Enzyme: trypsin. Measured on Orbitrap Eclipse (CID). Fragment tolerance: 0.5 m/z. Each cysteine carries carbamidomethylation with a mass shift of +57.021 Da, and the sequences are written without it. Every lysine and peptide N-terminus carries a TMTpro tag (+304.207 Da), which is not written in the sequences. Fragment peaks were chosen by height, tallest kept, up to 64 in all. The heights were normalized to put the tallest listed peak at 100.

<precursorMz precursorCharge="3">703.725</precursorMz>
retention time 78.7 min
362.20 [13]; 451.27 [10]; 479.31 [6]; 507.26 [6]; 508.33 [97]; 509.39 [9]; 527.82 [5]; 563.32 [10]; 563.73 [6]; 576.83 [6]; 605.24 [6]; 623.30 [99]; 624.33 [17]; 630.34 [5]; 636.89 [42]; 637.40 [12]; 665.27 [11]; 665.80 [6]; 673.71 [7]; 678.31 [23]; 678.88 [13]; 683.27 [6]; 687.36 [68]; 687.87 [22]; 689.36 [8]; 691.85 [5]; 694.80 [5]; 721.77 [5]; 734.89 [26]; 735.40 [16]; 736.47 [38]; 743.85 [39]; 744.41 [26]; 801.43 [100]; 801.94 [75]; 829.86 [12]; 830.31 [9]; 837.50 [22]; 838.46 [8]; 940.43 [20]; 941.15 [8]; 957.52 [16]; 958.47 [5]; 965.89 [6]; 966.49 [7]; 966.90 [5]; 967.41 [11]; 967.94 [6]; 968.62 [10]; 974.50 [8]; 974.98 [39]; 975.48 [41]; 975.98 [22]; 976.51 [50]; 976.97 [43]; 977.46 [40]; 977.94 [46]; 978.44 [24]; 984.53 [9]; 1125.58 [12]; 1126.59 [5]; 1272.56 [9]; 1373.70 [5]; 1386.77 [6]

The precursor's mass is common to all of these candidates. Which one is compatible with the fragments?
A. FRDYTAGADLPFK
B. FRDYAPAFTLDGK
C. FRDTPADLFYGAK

B.

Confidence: almost certain
Peak labels: b11²⁺ (801.43), y3 (623.30), y2 (508.33), b9²⁺ (687.36), b8²⁺ (636.89), b10²⁺ (743.85), y4 (736.47), b10-H2O²⁺ (734.89), b9-H2O²⁺ (678.31), y5 (837.50), b5-NH3 (940.43), y3 isotope (624.33), b5 (957.52), b3²⁺ (362.20), b7 (1125.58), b7²⁺ (563.32), y1 (451.27), y2 isotope (509.39), y6 (984.53), b12²⁺ (830.31), b8 (1272.56), y5 isotope (838.46), y6-H2O (966.49), y8²⁺ (576.83), y10 (1386.77), b5²⁺ (479.31), b9 (1373.70), b7 isotope (1126.59), b5 isotope (958.47), b6²⁺ (527.82)